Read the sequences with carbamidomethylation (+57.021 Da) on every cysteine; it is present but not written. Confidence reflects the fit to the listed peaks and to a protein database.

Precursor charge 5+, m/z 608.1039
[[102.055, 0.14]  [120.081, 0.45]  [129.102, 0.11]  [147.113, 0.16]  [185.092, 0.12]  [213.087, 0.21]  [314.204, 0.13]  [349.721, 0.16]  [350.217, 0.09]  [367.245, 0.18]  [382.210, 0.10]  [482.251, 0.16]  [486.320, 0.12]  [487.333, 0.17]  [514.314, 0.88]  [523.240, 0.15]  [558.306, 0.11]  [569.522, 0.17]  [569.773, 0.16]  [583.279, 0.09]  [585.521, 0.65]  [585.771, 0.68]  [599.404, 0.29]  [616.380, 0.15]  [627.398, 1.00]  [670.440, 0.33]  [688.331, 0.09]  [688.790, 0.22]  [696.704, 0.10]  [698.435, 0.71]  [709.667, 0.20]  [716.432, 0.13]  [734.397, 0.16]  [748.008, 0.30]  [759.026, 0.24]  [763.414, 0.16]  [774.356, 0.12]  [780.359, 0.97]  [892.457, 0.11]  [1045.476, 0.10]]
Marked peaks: {"imm(E)": 102.06, "imm(F)": 120.08, "y(1)-H2O": 129.10, "y(1)": 147.11, "internal-PD-CO": 185.09, "internal-PD": 213.09, "b(5)^2": 314.20, "b(6)^2": 349.72, "b(3)-NH3": 350.22, "b(3)": 367.25, "y(6)^2": 382.21, "y(8)^2": 482.25, "a(4)": 486.32, "y(4)": 487.33, "b(4)": 514.31, "y(10)^2": 583.28, "a(5)": 599.40, "y(5)": 616.38, "b(5)": 627.40, "a(6)": 670.44, "b(6)": 698.44, "y(17)^3": 709.67, "y(18)^3": 748.01, "y(6)": 763.41, "y(19)^3": 780.36, "y(7)": 892.46}
Sequences that fit:
* RPLFLAPDFDRWLDESDAEM[Oxidation]ELRAK (prob. 99%)
Elemental formula: C135H206N36O42S; Share of listed intensity explained: 71%; Cleavages seen: 13 of 24; Taxon: Homo sapiens; Measured neutral mass: 3035.483 Da; Order not shown by the fragments: R1-L3, F9-E15, S16-D17, L22-A24

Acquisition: The specimen is from Homo sapiens. Sample details: method: Q Exactive, LC-MS/MS. The sample was digested using trypsin. Ion dissociation was performed by HCD.